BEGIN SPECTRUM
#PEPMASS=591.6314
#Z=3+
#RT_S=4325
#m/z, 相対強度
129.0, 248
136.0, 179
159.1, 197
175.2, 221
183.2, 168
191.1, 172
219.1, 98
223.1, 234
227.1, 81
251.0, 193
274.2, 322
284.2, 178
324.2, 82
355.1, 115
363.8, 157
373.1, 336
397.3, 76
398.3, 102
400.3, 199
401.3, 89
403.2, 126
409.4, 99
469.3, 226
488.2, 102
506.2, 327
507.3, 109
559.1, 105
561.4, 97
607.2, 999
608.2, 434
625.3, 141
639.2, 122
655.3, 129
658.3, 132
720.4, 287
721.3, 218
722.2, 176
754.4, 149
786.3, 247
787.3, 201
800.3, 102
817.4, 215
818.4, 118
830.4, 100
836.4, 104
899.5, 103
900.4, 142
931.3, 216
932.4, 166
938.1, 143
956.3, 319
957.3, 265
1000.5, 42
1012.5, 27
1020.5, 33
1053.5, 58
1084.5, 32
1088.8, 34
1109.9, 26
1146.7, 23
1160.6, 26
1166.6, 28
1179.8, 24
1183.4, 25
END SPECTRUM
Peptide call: AFIHWVSDPLTCEVR, very strong
Formula: C81H121N21O22S
Calculated mass: 1771.8716 Da
Bonds covered: 11 of 14
Precursor neutral mass: 1771.872 Da
Order not fixed by the main ion series: A1-F2, I3-H4, S7-D8
What each peak is:
- 175.2: y1 +R
- 274.2: y2 +V
- 403.2: y3 +E
- 506.2: y4 +C
- 607.2: y5 +T
- 720.4: y6 +L
- 817.4: y7 +P
- 409.4: y7++
- 219.1: b2 +AF
- 469.3: b4 +IH
- 655.3: b5 +W
- 754.4: b6 +V
- 956.3: b8 +SD
- 1053.5: b9 +P
- 1166.6: b10 +L
- 488.2: y4-H2O
- 625.3: b11-H2O++
- 191.1: a2
- 800.3: b14++ or y7-NH3
- 159.1: imm(W)
- 507.3: y4 13C
- 608.2: y5 13C
- 818.4: y7 13C

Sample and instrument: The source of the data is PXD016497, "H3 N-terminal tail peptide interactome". Species of origin: Xenopus laevis. Sample details: material: egg extract; extract: biotinylated H3.3 N-terminal tail peptide pull-down, streptavidin beads. Proteins were subjected to digestion with trypsin. The measurements used Orbitrap Fusion as the mass spectrometer and HCD for fragmentation. Expect fragment mass errors of up to 0.5 m/z.